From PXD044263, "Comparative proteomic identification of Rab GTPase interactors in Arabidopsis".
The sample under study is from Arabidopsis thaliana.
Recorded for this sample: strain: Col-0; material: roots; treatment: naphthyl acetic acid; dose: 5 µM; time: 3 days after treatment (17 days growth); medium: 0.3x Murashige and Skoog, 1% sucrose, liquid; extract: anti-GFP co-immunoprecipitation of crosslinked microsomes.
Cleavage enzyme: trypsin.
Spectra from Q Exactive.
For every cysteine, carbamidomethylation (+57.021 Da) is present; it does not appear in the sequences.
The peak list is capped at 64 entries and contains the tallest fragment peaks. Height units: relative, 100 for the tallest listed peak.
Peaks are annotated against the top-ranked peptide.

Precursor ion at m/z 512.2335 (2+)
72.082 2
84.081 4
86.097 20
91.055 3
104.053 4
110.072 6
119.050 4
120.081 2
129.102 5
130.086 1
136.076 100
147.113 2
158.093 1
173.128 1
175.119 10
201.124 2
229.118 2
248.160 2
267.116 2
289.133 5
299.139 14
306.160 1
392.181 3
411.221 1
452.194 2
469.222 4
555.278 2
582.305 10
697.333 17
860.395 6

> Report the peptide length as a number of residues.
Its length is 7 residues.

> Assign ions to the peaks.
ion	m/z
y1	175.119
y2	306.160
y3	469.222
y4	582.305
y5	697.333
y6	860.395
y1-NH3	158.093
y2-NH3	289.133
y3-NH3	452.194
a2	299.139
int(DL-CO)	201.124
int(DL)	229.118
int(YDL)	392.181
imm(L/I)	86.097
imm(M)	104.053
imm(Y)	136.076

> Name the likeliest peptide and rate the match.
{"YYDLYMR": "very strong"}

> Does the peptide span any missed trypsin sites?
Missed cleavages: none.

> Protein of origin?
Vacuolar protein sorting-associated protein 35A (VPS35A, Q7X659), residues 60 to 66 (other genes whose proteins hold it: 8).

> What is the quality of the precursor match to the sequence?
Calc. m/z 512.2339, error -0.7 ppm.

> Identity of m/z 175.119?
m/z 175.119 corresponds to y1, i.e. the last residue (R), charge 1+.